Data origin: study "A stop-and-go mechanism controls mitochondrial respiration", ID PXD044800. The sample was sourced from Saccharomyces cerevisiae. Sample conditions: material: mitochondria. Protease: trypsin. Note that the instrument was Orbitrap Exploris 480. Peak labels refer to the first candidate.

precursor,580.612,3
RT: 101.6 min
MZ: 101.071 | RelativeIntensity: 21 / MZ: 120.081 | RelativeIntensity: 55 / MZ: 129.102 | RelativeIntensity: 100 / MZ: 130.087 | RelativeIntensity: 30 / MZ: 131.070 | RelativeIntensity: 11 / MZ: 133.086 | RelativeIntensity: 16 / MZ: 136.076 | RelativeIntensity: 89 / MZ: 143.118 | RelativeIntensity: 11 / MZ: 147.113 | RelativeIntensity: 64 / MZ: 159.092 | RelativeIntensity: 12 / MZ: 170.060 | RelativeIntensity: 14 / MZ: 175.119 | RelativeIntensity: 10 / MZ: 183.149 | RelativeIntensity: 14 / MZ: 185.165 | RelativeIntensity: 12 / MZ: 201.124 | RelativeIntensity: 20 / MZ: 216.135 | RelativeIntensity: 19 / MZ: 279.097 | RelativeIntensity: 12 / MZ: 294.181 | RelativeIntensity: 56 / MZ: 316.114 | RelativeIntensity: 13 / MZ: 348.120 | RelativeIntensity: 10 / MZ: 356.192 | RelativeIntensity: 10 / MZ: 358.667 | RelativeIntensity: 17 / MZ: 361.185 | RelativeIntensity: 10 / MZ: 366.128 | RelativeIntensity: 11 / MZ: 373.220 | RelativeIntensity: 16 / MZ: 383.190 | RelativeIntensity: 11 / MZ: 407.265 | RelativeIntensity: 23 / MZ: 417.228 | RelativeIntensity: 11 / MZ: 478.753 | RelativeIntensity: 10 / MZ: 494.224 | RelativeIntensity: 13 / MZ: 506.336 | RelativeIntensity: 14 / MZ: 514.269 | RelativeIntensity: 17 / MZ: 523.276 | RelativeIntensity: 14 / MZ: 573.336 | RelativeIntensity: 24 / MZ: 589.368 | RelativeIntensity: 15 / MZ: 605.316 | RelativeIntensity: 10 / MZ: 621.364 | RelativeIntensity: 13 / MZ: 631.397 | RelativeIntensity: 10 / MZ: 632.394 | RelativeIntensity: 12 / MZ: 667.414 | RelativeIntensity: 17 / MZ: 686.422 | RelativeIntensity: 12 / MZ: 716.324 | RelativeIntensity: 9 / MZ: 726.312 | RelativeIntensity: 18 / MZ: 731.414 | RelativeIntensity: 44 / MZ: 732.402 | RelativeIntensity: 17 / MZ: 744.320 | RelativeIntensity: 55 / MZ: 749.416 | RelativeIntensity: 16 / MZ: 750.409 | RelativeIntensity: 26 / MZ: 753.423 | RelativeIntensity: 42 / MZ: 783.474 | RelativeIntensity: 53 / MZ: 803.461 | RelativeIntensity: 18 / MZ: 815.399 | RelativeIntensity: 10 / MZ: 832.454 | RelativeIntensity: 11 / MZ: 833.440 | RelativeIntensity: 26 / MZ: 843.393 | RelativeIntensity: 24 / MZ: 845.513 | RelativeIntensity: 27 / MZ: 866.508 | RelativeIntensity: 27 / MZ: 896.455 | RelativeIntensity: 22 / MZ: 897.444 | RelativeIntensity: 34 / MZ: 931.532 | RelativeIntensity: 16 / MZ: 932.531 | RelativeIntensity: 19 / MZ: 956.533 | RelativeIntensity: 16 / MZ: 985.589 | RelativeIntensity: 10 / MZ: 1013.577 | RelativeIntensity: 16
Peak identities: 147.113 [y1], 294.181 [y2], 407.265 [y3], 506.336 [y4], 621.364 [y5], 750.409 [y6], 897.444 [y7], 216.135 [b2], 494.224 [b4], 744.320 [b6], 843.393 [b7], 129.102 [y1-H2O], 130.087 [y1-NH3], 732.402 [y6-H2O], 833.440 [y7-CH4SO], 361.185 [b3-H2O], 726.312 [b6-H2O], 716.324 [a6], 815.399 [a7], 348.120 [internal YDS-H2O], 366.128 [internal YDS], 120.081 [imm. F], 136.076 [imm. Y]
Match: SKYDSYVM[Oxidation]EN[Deamidated]VLFK
Probability correct: 98%
Modified residues: oxidation on M8 and deamidation on N10 | Molecular formula: C79H118N16O26S | Monoisotopic mass: 1738.8124 Da | Explained intensity: 50% | Bond coverage: 10 of 13 | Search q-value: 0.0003 | Source protein: Probable 2-methylcitrate dehydratase (PDH1, Q12428) | Location: 302-315 | Observed mass: 1738.814 Da | Order not fixed by the main ion series: S1-K2, Y3-D4, S5-Y6